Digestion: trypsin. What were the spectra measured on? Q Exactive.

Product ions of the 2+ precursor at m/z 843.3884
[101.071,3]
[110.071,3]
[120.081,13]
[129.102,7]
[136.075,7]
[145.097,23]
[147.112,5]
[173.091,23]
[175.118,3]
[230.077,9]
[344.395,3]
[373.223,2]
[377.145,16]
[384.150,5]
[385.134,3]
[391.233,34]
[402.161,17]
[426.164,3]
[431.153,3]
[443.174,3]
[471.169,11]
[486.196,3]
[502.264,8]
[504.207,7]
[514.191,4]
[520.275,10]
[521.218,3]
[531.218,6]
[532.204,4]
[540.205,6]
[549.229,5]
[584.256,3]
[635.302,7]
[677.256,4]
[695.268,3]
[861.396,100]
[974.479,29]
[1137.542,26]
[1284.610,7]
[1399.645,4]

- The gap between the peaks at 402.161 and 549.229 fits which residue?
  Between the peaks lies a gap of 147.068, matching phenylalanine (F), for which the residue mass is 147.068.

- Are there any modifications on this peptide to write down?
  The answer is no.

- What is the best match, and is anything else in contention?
  TANDFYIPEDEPFK (secure)

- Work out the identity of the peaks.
  120.081 imm F; 129.102 y1-H2O; 136.075 imm Y; 145.097 a2; 147.112 y1; 173.091 b2; 230.077 int ND; 373.223 y3-H2O; 377.145 int NDF; 384.150 b4-H2O; 385.134 b4-NH3; 391.233 y3; 402.161 b4; 426.164 int DFY; 471.169 int PEDE; 502.264 y4-H2O; 520.275 y4; 531.218 b5-H2O; 532.204 b5-NH3; 540.205 int NDFY; 549.229 b5; 635.302 y5; 695.268 b6-NH3; 861.396 y7; 974.479 y8; 1137.542 y9; 1284.610 y10; 1399.645 y11

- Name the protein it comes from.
  CDP-diacylglycerol--serine O-phosphatidyltransferase PssA (pssA, P23830, Escherichia coli), residues 302 to 315.

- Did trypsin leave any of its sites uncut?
  No.